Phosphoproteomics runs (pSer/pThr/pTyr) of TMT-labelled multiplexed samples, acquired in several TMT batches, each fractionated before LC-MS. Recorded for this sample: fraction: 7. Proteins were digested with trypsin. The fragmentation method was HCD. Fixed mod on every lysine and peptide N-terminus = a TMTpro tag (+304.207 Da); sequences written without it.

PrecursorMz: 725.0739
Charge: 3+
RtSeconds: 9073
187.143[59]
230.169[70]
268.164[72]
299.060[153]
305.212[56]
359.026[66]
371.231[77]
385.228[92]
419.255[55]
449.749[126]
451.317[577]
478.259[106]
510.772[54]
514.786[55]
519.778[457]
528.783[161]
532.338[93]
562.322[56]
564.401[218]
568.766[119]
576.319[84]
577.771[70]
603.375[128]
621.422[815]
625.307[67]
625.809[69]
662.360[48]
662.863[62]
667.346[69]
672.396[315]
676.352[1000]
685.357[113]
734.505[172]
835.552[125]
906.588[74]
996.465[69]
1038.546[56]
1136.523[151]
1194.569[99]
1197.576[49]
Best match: NLAS[Phospho]PEGTLATLGLK (confident)
PTMs: phosphorylation on S4; Chemical formula: C81[13C]14H164N19[15N]4O31P; Monoisotopic mass: 2172.2052 Da; Mass error: -2.5 ppm; Intensity explained: 45%; Backbone bonds with an ion: 10 of 14; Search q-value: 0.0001; Order taken from the database: S4-E6, G7-L9
Peak identities:
451.317	y1
564.401	y2
621.422	y3
734.505	y4
835.552	y5
906.588	y6
419.255	b1
532.338	b2
603.375	b3
996.465	b6
672.396	b4-H3PO4
1136.523	b8-H2O
305.212	tag ion